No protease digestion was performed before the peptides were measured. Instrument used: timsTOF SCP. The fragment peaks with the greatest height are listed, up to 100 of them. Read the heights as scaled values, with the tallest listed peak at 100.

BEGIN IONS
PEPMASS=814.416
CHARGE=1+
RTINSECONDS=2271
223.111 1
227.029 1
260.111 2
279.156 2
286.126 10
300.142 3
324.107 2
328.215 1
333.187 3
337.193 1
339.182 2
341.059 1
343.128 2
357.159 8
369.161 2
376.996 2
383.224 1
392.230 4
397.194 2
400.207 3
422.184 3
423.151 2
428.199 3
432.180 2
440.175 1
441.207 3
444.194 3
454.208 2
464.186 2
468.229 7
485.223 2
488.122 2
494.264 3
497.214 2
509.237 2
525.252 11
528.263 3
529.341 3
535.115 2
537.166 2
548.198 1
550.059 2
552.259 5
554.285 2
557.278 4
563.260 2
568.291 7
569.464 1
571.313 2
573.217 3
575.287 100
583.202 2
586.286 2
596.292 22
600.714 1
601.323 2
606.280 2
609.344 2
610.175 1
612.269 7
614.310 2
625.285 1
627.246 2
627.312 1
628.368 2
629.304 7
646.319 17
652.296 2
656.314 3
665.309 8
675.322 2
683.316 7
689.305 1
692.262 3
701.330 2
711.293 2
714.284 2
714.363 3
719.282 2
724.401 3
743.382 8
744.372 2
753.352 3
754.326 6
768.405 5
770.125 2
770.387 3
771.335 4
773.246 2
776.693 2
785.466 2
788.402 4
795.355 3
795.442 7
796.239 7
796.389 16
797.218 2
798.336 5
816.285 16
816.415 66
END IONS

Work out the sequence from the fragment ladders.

The precursor at m/z 814.416 with charge 1+ has a neutral mass of 813.409 Da.

y ladder, starting at 19.018 for water plus a proton, read from the C-terminus:
y? 575.287: +556.269 = a stretch that the mass alone does not identify
y? 646.319: +71.032 = A
y? 743.382: +97.063 = P
Step from the last y ion to MH+: 71.03 = A

b series, read from the N-terminus, beginning at a proton (1.007):
b? 337.193: +336.186 = a stretch that the mass alone does not identify
b? 468.229: +131.036 = M
b? 525.252: +57.023 = G
b? 596.292: +71.040 = A
b? 683.316: +87.024 = S
The last b ion falls 113.09 short of MH+ minus water, which corresponds to L/I

Across the two ladders, b 337.193 to the complement of y 575.287: 97.06 = P

Assigned peptide APAPMGASL, theoretical mass 813.405 Da. Telling L from I takes more than these masses.

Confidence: 99%
Explained peaks: 260.111 [internal MGA], 286.126 [internal PMG], 300.142 [internal APM], 337.193 [b4], 357.159 [internal APMG], 397.194 [internal PAPM], 444.194 [internal PMGAS], 454.208 [internal PAPMG], 468.229 [b5], 525.252 [b6], 557.278 [y6-H2O], 568.291 [a7], 575.287 [y6], 596.292 [b7], 646.319 [y7], 665.309 [b8-H2O], 683.316 [b8], 743.382 [y8], 796.389 [parent-H2O]